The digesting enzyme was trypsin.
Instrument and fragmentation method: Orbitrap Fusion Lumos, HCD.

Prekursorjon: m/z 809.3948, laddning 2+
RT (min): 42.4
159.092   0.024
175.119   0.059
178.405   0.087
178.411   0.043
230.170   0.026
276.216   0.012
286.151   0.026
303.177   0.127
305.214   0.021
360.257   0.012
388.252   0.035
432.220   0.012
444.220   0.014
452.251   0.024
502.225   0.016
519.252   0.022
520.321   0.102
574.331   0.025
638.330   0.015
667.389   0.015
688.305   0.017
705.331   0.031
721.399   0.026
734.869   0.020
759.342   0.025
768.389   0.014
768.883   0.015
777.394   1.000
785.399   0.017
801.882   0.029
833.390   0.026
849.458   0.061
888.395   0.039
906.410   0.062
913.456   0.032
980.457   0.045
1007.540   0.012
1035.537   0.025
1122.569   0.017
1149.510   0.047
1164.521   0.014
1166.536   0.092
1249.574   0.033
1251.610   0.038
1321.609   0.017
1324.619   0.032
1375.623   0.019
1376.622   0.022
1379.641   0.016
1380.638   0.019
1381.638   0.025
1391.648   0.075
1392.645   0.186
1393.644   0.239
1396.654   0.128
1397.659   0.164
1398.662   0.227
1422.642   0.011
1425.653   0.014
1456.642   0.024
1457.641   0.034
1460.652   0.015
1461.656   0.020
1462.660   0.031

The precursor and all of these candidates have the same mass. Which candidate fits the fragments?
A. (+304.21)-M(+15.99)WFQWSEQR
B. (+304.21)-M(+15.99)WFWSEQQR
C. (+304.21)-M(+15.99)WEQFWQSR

A.

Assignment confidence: 99%
Fragment annotation: 159.092 = W immonium, 175.119 = y1, 286.151 = y2-NH3, 303.177 = y2, 305.214 = cleaved tag, 432.220 = y3, 452.251 = b1, 502.225 = y4-NH3, 519.252 = y4, 574.331 = b2-CH4SO, 638.330 = b2, 688.305 = y5-NH3, 705.331 = y5, 721.399 = b3-CH4SO, 777.394 = prec-CH4SO++, 785.399 = b3, 833.390 = y6, 849.458 = b4-CH4SO, 913.456 = b4, 980.457 = y7, 1035.537 = b5-CH4SO, 1122.569 = b6-CH4SO, 1149.510 = y8-NH3, 1166.536 = y8, 1251.610 = b7-CH4SO, 1425.653 = b8-H2O